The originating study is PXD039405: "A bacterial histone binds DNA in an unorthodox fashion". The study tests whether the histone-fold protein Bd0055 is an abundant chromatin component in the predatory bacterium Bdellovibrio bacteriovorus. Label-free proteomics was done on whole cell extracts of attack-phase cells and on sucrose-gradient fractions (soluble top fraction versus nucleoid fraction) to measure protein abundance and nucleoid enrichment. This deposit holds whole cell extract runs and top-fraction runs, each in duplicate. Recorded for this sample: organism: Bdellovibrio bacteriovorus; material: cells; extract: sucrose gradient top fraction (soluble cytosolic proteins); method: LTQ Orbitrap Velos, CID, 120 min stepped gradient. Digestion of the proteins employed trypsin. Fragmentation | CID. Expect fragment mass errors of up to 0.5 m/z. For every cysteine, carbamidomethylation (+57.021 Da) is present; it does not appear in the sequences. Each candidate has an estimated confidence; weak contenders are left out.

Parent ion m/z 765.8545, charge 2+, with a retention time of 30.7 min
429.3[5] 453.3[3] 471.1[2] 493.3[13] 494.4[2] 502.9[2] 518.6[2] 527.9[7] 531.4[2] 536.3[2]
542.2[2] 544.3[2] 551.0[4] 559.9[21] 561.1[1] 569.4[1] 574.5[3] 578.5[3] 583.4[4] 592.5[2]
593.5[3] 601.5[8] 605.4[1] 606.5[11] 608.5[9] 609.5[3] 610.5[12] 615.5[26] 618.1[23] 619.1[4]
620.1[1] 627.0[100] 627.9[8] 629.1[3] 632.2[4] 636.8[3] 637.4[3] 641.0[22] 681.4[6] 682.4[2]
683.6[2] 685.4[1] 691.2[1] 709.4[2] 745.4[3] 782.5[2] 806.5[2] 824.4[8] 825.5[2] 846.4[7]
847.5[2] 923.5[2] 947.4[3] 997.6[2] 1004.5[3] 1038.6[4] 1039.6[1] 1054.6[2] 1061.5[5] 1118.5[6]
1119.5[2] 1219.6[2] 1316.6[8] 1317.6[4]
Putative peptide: TLPTGGGTTHDNM(+15.99)GR
P(correct): 99%
Alternative assignments: none
Mods: oxidation on M13; Molecular formula: C60H99N21O24S; Theoretical neutral mass: 1529.6893 Da; Intensity explained: 27%; Backbone bonds with an ion: 10 of 14; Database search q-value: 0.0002; Source protein: YdiY protein (ydiY, Q6MRC5); Precursor neutral mass: 1529.694 Da; Stretches of unproven order: T1-L2, N12-R15
Annotation: 493.3 is y4; 745.4 is y6; 846.4 is y7; 947.4 is y8; 1004.5 is y9; 1061.5 is y10; 531.4 is y10^2; 1118.5 is y11; 559.9 is y11^2; 1219.6 is y12; 610.5 is y12^2; 1316.6 is y13; 685.4 is b8; 923.5 is b10; 1038.6 is b11; 601.5 is y12-H2O^2; 494.4 is y4 13C; 847.5 is y7 13C; 1039.6 is b11 13C; 1119.5 is y11 13C; 1317.6 is y13 13C